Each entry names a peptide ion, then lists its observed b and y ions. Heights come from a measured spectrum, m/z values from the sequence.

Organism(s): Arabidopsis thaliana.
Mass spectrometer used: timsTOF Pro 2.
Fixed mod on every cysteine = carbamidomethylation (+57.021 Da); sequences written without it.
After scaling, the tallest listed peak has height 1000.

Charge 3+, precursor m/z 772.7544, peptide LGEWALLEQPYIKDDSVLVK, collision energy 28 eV
(486.235, 447) b4;(557.272, 426) b5;(638.861, 430) y11^2;(670.356, 307) b6;(767.412, 438) y13^2;(775.420, 395) y7;(783.440, 307) b7;(823.954, 312) y14^2;(880.496, 1000) y15^2;(916.014, 430) y16^2;
(1009.054, 688) y17^2;(1040.541, 377) b9;(1102.086, 658) y19^2;(1276.715, 382) y11

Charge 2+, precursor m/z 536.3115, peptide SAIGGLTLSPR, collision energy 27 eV
(359.204, 177) y3;(472.288, 330) y4;(573.336, 310) y5;(600.335, 371) b7;(686.420, 184) y6;(743.441, 571) y7;(800.451, 150) b9;(800.462, 1000) y8

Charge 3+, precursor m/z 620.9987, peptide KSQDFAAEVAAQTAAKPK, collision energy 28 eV
(244.166, 750) y2;(372.261, 406) y3;(407.743, 467) y8^2;(439.206, 683) b8^2;(443.261, 733) y9^2;(443.298, 350) y4;(459.220, 544) b4;(488.740, 944) b9^2;(514.335, 767) y5;(524.259, 1000) b10^2;
(559.777, 661) b11^2;(592.835, 395) y12^2;(615.382, 889) y6;(677.325, 294) b6;(701.888, 500) y14^2;(709.849, 933) b14^2;(743.441, 383) y7;(748.362, 600) b7;(814.478, 456) y8;(866.947, 478) y17^2;
(877.405, 733) b8;(885.515, 550) y9;(976.473, 389) b9;(984.584, 533) y10;(1047.510, 250) b10;(1118.548, 355) b11;(1489.728, 306) b15

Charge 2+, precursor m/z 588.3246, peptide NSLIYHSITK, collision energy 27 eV
(315.166, 1000) b3;(361.245, 872) y3;(448.277, 812) y4;(585.336, 481) y5;(748.399, 872) y6;(861.483, 353) y7;(928.489, 504) b8;(974.567, 594) y8;(1029.536, 466) b9;(1061.599, 466) y9